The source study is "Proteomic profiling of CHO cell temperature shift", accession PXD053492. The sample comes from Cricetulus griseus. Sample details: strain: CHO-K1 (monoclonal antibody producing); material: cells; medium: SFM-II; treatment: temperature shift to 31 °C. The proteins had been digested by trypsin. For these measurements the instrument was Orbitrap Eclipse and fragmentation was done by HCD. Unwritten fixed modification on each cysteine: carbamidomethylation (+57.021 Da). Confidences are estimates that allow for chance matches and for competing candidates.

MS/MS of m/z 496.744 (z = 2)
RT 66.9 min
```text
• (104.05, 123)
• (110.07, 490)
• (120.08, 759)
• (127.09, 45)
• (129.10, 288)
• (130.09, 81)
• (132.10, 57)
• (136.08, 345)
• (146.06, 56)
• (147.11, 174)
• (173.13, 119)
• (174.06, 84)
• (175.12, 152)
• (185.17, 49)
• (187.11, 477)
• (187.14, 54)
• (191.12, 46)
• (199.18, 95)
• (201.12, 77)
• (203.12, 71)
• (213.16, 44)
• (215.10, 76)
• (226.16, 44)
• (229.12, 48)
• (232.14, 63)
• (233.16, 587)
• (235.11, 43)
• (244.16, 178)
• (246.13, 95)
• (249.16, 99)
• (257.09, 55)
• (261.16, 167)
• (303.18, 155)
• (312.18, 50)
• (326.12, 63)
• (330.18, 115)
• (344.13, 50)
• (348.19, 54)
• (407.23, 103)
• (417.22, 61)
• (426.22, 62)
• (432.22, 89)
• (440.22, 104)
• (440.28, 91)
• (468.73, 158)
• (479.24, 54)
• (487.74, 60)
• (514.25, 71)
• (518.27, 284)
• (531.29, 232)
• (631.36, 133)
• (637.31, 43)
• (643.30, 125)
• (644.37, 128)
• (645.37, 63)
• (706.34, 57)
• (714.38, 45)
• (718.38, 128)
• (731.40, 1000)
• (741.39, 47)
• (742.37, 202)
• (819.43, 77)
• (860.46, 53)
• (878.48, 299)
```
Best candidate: [Acetyl]-MTSLTQNR
Match probability: 0.90
Modifications: acetylation on the N-terminus | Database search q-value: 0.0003 | Taxon: Cricetulus griseus | Measured neutral mass: 991.473 Da
Annotated peaks: 104.05: imm(M) | 146.06: a1 | 174.06: b1 | 175.12: y1 | 257.09: b2-H2O | 344.13: b3-H2O | 417.22: y3 | 487.74: p-H2O++ | 518.27: y4 | 718.38: y6 | 819.43: y7
Probable co-eluting peptide: IFSIVEQR, charge 2, m/z 496.28; its peaks: 261.16: b2 | 303.18: y2 | 348.19: b3 | 432.22: y3 | 531.29: y4 | 644.37: y5 | 731.40: y6 | 878.48: y7